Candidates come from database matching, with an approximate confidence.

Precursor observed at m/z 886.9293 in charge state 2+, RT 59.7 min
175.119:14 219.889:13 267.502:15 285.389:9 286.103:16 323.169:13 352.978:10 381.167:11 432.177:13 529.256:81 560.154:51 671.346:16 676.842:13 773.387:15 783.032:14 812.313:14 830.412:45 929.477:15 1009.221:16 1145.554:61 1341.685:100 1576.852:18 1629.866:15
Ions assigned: 175.119 is y1 +R, 529.256 is y4 +PC(cam)P, 830.412 is y7 +STI, 929.477 is y8 +V, 1145.554 is y10 +SE, 1341.685 is y12 +PV, 671.346 is y12 2+, 432.177 is b4, 286.103 is b3-H2O
Matches:
* SSQ(deam)QPVSEVSTIPC(cam)PR [80%]
* SSQQ(deam)PVSEVSTIPC(cam)PR [10%]

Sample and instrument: Species of origin: Homo sapiens. Digest: trypsin. Ion dissociation was performed by HCD.